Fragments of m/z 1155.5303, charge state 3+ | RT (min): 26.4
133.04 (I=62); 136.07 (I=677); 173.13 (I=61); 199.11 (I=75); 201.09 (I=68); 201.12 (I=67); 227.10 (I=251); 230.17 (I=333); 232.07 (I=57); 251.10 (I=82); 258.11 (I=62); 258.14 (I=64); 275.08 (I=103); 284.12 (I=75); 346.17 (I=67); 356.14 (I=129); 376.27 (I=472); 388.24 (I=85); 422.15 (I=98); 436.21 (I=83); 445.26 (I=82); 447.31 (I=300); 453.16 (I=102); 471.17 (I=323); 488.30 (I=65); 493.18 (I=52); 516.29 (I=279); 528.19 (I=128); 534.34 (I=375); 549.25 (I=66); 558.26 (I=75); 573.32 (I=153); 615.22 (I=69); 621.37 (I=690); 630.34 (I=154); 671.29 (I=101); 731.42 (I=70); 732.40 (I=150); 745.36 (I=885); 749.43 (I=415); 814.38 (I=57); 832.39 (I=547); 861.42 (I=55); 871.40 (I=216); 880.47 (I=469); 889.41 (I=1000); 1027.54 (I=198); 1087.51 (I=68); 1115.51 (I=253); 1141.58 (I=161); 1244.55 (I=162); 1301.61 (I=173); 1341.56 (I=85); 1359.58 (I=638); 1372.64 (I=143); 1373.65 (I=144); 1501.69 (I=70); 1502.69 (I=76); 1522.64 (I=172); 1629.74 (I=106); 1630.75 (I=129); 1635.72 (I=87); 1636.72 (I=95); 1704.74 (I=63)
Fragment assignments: y1 = 376.27; y2 = 447.31; y3 = 534.34; y4 = 621.37; y5 = 749.43; y6 = 880.47; y7 = 1027.54; y8 = 1141.58; y9 = 1301.61; y10 = 1372.64; y11 = 1501.69; y13 = 1629.74; b2 = 388.24; b3 = 445.26; b4 = 516.29; b5 = 573.32; b6 = 630.34; b7 = 745.36; b8 = 832.39; b9 = 889.41; b11 = 1115.51; b12 = 1244.55; b13 = 1359.58; b14 = 1522.64; b15 = 1635.72; y5-H2O = 731.42; y5-NH3 = 732.40; b8-H2O = 814.38; b9-H2O = 871.40; b13-H2O = 1341.56; b16-H2O = 1704.74; a4 = 488.30; a9 = 861.42; a11 = 1087.51; internal LS-CO = 173.13; internal PE-CO = 199.11; internal AE = 201.09; internal LS = 201.12; internal PE = 227.10; internal AC[+57.0215] = 232.07; internal GAE = 258.11; internal SLG = 258.14; internal C[+57.0215]N = 275.08; internal GPE = 284.12; internal PEE = 356.14; internal C[+57.0215]NF = 422.15; internal PEED = 471.17; internal AC[+57.0215]NF = 493.18; imm(C(cam)) = 133.04; imm(Y) = 136.07; whole tag = 230.17; y10 13C = 1373.65; y11 13C = 1502.69; y13 13C = 1630.75; b15 13C = 1636.72
Hits:
  [+229.1629]-GTGAGGDSGPEEDYLSLGAEAC[+57.0215]NFMQSSAK[+229.1629] - 99%
Calculated mass: 3463.5914 Da
Bonds covered: 25 of 29

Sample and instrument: Proteolysis: trypsin. MS2 fragmentation method: HCD.